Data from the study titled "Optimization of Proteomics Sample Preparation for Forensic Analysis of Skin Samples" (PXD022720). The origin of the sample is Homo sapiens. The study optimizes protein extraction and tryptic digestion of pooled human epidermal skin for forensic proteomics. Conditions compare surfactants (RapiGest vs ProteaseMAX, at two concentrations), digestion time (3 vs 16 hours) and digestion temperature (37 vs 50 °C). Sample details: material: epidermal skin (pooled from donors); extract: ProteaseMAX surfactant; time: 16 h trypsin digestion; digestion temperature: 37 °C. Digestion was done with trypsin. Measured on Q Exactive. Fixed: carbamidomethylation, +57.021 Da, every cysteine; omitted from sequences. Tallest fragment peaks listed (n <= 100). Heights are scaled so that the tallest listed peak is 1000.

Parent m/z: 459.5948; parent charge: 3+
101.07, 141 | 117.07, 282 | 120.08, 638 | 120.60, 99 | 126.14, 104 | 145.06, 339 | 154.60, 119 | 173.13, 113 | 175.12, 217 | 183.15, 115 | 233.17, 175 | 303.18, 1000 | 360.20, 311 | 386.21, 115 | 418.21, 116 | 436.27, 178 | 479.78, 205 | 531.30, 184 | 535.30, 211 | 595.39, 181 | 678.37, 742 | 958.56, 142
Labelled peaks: 303.18 is y2, 678.37 is y5, 120.08 is F immonium, 175.12 is y1, 531.30 is y4, 101.07 is Q immonium, 418.21 is y3, 173.13 is a2
Assignment: LSIGNTLFIDQR
Assignment confidence: 90%
Alternatives: -
Mods: none
Explained intensity: 55%
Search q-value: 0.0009
Taxon: Homo sapiens
Precursor neutral mass: 1375.763 Da
Order taken from the database: L1-L7